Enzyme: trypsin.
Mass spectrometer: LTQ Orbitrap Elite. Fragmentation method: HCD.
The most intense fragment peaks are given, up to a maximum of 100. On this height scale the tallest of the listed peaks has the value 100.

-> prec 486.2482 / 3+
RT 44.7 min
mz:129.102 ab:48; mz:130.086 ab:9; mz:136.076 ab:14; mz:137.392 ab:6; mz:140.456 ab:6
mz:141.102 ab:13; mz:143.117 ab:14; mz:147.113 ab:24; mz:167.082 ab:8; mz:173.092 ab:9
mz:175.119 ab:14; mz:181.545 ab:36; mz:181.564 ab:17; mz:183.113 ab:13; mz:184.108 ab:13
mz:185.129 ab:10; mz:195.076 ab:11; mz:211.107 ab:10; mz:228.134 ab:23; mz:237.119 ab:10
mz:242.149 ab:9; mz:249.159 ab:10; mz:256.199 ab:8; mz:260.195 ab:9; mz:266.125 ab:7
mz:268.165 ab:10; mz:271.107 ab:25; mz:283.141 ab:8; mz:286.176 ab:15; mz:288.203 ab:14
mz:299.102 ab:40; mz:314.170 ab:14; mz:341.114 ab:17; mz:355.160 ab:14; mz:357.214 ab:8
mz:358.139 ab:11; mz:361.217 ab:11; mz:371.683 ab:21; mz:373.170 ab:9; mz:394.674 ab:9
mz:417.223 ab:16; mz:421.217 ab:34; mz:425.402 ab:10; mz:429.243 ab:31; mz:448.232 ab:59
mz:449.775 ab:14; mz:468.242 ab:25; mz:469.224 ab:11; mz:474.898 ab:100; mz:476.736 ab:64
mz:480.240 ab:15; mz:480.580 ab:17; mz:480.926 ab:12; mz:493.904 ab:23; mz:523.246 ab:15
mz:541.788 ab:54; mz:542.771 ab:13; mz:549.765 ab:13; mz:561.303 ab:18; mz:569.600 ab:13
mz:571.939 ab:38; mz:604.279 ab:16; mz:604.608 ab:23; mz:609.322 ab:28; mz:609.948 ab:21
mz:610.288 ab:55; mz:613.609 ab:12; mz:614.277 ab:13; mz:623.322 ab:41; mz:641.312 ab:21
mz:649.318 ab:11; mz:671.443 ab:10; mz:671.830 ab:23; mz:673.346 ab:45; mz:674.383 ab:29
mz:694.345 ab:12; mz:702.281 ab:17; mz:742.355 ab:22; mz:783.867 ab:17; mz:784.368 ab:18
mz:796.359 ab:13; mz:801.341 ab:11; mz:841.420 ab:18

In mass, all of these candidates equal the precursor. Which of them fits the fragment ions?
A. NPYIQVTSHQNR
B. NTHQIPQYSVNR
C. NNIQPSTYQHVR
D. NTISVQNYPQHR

Answer: A
Match counts for b and y ions: 9 for A, 1 for B, 1 for C and 1 for D.

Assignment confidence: 0.99
Peak labels: Imm-Y (136.076), y1 (175.119), a2 (184.108), b2-NH3 (195.076), b3-NH3 (358.139), y6^2+ (371.683), y3 (417.223), y7^2+ (421.217), y11^3+ (448.232), y8-NH3^2+ (476.736), precursor-H2O^3+ (480.240), y9^2+ (541.788), y10^2+ (623.322), y5 (641.312), y6 (742.355), y7 (841.420)